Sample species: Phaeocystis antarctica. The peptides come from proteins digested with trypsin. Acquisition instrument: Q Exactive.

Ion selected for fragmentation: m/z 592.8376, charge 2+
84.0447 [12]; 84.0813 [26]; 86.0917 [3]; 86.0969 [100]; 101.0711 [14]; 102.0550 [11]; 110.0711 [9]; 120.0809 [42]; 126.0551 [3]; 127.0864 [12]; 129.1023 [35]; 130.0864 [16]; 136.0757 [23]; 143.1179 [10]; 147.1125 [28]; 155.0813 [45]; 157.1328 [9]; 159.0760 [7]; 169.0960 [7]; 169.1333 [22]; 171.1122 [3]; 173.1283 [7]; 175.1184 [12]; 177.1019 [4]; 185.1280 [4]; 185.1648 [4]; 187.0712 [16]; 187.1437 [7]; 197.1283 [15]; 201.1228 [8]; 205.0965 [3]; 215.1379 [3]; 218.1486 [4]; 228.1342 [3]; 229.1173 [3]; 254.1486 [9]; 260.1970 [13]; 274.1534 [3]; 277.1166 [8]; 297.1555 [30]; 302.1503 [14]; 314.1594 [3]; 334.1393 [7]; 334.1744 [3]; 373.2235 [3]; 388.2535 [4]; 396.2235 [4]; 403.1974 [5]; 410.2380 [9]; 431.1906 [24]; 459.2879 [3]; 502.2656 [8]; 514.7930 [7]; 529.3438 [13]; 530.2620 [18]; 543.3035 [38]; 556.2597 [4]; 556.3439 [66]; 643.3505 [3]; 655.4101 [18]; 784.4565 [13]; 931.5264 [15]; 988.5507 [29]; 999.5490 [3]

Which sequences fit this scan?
{"VPGFEVPAQIK": "99%"}

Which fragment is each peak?
imm(E-H2O) (84.0447), imm(K-NH3) (84.0813), imm(L/I) (86.0969), imm(Q) (101.0711), imm(E) (102.0550), imm(F) (120.0809), int. PG-CO (127.0864), y1-H2O+ (129.1023), y1-NH3+ (130.0864), y1+ (147.1125), int. PG (155.0813), int. PA (169.0960), a2+ (169.1333), int. GF-CO (177.1019), b2+ (197.1283), int. EV-CO (201.1228), int. GF (205.0965), int. EV (229.1173), b3+ (254.1486), y2+ (260.1970), int. FE (277.1166), int. PAQ (297.1555), int. PGF (302.1503), int. GFE (334.1393), y3+ (388.2535), int. VPAQ (396.2235), int. PAQI (410.2380), int. PGFE (431.1906), y4+ (459.2879), a5+ (502.2656), b5+ (530.2620), y10++ (543.3035), y5+ (556.3439), y6+ (655.4101), y7+ (784.4565), y8+ (931.5264), y9+ (988.5507)

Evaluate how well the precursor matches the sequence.
Expected m/z 592.8373; deviation +0.5 ppm.

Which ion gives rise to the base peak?
m/z 86.0969 corresponds to imm(L/I), i.e. the immonium ion of leucine or isoleucine.